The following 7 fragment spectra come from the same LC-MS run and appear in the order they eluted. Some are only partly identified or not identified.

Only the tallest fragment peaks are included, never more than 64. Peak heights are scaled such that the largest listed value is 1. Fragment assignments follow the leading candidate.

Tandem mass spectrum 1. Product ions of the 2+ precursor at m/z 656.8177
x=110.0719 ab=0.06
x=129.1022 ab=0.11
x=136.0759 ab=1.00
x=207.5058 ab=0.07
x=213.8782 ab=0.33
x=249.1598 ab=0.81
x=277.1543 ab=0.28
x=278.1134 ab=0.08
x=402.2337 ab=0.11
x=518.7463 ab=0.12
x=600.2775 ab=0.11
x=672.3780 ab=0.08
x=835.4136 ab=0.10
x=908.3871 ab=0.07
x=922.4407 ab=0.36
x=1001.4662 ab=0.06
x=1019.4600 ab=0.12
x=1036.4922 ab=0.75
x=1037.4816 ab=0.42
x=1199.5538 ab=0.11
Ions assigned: y4 = 402.23, y6 = 672.38, y7 = 835.41, y8 = 922.44, y9 = 1036.49, y9^2 = 518.75, y10 = 1199.55, y10^2 = 600.28, b2 = 277.15, y1-H2O = 129.10, y9-NH3 = 1019.46, a2 = 249.16, int(YN) = 278.11, imm. Y = 136.08
Call: LYNSM(diox)NRPGTK
P(correct): 90%

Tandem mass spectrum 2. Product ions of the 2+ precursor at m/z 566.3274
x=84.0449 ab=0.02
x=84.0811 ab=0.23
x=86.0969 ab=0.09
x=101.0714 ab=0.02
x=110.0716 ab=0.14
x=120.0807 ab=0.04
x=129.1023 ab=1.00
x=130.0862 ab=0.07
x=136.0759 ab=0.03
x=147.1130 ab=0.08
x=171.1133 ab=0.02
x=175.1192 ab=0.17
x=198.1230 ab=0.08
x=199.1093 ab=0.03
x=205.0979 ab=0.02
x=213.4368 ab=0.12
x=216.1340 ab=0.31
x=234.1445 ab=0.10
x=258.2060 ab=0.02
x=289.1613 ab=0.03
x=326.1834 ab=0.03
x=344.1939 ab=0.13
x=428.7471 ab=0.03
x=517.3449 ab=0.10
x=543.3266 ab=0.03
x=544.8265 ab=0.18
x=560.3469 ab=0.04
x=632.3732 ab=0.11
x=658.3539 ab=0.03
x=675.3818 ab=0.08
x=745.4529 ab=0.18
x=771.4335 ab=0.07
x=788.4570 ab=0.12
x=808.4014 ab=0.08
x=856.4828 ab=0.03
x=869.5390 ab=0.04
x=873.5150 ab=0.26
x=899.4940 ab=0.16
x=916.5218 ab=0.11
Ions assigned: y1 = 175.12, y4 = 560.35, y5 = 675.38, y6 = 788.46, y7 = 916.52, b2 = 216.13, b3 = 344.19, y4-NH3 = 543.33, y5-NH3 = 658.35, y6-NH3 = 771.43, y7-NH3 = 899.49, b2-H2O = 198.12, b2-NH3 = 199.11, b3-H2O = 326.18, imm. Q-NH3 = 84.04, imm. K-NH3 = 84.08, imm. L/I = 86.10, imm. Q = 101.07
Call: SKQIDK(carb)TLR
P(correct): 85%

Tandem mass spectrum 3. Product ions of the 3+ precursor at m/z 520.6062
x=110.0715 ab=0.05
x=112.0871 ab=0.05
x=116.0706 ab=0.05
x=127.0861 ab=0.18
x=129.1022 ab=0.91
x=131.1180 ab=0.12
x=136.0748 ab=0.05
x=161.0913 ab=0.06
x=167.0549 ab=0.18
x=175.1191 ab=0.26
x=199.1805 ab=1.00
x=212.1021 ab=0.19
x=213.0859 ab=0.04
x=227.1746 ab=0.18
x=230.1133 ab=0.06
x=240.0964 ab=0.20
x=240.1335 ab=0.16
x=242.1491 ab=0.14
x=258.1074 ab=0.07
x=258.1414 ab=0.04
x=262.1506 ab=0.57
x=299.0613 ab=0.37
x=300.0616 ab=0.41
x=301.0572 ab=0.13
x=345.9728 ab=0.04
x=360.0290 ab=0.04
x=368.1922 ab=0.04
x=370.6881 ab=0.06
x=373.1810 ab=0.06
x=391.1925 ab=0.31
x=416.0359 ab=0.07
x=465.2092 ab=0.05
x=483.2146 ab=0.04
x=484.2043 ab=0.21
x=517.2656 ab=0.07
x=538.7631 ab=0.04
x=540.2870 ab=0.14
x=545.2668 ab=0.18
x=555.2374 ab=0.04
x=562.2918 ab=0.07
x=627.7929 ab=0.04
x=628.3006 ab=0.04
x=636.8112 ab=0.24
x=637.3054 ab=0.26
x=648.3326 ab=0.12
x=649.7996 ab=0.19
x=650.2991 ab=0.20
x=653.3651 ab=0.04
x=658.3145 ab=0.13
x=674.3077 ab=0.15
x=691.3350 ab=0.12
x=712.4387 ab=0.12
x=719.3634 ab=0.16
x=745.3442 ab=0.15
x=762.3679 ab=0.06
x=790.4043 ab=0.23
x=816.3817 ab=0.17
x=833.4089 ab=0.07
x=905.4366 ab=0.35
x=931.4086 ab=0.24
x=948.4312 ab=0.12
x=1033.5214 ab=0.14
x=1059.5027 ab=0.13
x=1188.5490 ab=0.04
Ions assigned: y1 = 175.12, y2 = 262.15, y3 = 391.19, y4 = 562.29, y5 = 691.34, y6 = 762.37, y7 = 833.41, y8 = 948.43, y9^2 = 538.76, b2 = 227.17, y3-H2O = 373.18, y4-NH3 = 545.27, y5-NH3 = 674.31, y6-NH3 = 745.34, y7-NH3 = 816.38, y8-NH3 = 931.41, y9-NH3 = 1059.50, y10-NH3 = 1188.55, y11-H2O^2 = 658.31, a2 = 199.18, int(DAA) = 258.11, imm. R-NH3 = 112.09
Call: LLQEKDAAEK(carb)ESR
P(correct): 90%

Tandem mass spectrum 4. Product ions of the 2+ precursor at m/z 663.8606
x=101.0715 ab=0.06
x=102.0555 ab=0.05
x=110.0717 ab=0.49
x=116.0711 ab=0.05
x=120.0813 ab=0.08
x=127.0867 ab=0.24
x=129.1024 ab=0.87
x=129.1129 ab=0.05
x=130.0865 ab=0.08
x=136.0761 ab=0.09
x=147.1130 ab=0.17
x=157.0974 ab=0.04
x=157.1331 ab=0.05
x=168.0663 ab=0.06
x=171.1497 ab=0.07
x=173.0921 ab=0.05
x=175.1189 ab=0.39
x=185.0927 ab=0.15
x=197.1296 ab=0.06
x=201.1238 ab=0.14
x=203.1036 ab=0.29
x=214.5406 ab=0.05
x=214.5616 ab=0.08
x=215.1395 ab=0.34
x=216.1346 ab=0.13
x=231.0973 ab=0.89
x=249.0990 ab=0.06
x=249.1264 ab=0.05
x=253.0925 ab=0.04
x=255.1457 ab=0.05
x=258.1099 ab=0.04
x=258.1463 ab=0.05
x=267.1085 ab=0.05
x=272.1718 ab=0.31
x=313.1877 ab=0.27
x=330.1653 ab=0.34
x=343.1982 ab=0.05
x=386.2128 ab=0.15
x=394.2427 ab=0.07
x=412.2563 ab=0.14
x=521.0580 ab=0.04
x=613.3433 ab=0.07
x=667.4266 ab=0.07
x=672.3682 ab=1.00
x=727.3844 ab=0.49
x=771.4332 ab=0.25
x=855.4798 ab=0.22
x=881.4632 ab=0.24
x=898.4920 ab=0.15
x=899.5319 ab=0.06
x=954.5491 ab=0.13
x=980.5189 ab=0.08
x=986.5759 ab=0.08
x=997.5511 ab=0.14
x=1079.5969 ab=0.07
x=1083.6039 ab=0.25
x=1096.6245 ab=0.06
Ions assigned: y1 = 175.12, y2 = 272.17, y3 = 386.21, y5 = 613.34, y6 = 727.38, y7 = 898.49, y8 = 997.55, y9 = 1096.62, b2 = 231.10, b3 = 330.17, y2-NH3 = 255.15, y7-NH3 = 881.46, y8-NH3 = 980.52, y9-NH3 = 1079.60, a2 = 203.10, imm. E = 102.06, imm. R = 129.11
Call: TEVVK(carb)NNLNPR
P(correct): 90%

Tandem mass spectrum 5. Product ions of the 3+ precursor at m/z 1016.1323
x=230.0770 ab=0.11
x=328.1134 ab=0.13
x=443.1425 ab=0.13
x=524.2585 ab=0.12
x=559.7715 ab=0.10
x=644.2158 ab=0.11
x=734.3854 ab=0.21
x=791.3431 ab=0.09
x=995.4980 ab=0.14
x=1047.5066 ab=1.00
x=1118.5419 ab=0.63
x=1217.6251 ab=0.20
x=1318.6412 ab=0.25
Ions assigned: y7 = 734.39, y10 = 1047.51, y10^2 = 524.26, y11 = 1118.54, y11^2 = 559.77, y12 = 1217.63, y13 = 1318.64, b2 = 230.08, int(PDD) = 328.11, int(PDDD) = 443.14, int(PDDDNS) = 644.22
Call: DNPDDDNSPSNNVQTITVAPTDNSSGNKK isolated at M+2
P(correct): 55%

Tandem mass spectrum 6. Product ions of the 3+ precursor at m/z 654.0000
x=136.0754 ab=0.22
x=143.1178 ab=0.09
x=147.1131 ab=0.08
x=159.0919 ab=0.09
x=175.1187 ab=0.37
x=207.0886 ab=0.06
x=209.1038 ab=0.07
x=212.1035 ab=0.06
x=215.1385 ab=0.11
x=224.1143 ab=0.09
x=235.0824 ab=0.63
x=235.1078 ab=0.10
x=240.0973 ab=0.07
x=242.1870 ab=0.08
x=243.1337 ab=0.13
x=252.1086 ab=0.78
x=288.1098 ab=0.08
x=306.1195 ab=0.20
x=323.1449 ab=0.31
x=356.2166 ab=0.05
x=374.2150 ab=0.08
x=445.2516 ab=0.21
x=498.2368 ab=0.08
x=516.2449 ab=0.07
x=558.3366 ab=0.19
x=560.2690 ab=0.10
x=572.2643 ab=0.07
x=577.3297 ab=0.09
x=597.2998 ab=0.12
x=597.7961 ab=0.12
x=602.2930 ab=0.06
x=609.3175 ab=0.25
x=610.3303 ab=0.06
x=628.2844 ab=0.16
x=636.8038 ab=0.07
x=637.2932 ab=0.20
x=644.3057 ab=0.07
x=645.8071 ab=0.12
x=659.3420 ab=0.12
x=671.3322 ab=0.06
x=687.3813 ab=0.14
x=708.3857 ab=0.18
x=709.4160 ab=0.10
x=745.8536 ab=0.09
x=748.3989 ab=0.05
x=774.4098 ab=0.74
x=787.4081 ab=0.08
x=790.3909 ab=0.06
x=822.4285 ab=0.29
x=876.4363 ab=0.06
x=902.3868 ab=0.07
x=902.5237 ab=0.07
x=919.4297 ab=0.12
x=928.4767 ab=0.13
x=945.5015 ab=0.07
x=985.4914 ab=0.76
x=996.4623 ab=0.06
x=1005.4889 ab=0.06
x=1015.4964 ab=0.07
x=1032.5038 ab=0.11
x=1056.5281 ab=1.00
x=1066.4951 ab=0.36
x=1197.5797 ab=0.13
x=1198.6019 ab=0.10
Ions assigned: y1 = 175.12, y4 = 498.24, y7 = 876.44, y8 = 1005.49, y13^2 = 745.85, b2 = 243.13, b3 = 356.22, y5-NH3 = 609.32, a2 = 215.14, imm. Y = 136.08
Call: ELLLPSATEEYSKGEHR isolated at M+1
P(correct): 70%

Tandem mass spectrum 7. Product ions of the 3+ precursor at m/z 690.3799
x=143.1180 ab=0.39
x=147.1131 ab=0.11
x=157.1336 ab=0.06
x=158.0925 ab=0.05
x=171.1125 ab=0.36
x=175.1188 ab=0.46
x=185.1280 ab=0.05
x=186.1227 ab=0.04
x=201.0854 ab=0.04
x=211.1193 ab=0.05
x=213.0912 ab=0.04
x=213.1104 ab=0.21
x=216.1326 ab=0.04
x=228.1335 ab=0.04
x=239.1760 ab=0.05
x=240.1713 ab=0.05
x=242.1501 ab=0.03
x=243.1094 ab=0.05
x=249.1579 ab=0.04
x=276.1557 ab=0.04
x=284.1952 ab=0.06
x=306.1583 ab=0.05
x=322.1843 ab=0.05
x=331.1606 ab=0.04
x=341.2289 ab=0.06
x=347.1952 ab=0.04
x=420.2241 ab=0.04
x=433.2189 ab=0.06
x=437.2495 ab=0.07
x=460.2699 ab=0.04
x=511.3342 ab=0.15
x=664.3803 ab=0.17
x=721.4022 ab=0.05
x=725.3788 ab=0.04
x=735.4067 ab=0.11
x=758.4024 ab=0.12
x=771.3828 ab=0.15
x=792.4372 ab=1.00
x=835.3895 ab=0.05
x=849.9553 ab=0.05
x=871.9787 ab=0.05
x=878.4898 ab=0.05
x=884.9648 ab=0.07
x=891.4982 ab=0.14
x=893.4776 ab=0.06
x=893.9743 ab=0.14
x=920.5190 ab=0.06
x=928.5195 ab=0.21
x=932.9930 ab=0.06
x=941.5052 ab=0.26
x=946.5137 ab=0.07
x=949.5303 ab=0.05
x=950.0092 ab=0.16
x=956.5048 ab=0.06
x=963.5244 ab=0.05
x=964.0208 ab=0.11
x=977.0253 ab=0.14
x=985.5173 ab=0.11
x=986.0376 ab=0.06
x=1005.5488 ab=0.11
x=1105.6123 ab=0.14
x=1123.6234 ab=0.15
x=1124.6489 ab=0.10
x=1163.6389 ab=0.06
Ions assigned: y1 = 175.12, y3 = 437.25, y5 = 664.38, y6 = 735.41, y7 = 792.44, y8 = 963.52, y16^2 = 893.48, y17^2 = 950.01, y18^2 = 985.52, b2 = 171.11, b3 = 284.20, b5 = 511.33, b9 = 891.50, b10 = 1005.55, y1-NH3 = 158.09, y3-NH3 = 420.22, y8-NH3 = 946.51, y14-NH3^2 = 771.38, y16-NH3^2 = 884.96, y17-NH3^2 = 941.51, y18-NH3^2 = 977.03, a2 = 143.12, int(AL-CO) = 157.13, int(AL) = 185.13, int(NL) = 228.13, int(GAN) = 243.11, int(LAR) = 341.23
Call: VALARPPGENTK(carb)GANLYVR
P(correct): 90%

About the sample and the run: The sample was prepared from Dreissena polymorpha. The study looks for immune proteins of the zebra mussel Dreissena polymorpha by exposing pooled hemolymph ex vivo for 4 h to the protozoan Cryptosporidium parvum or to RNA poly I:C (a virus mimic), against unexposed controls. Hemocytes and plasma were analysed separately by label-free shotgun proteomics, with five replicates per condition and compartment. The digest was prepared with trypsin. Instrument | Q Exactive HF.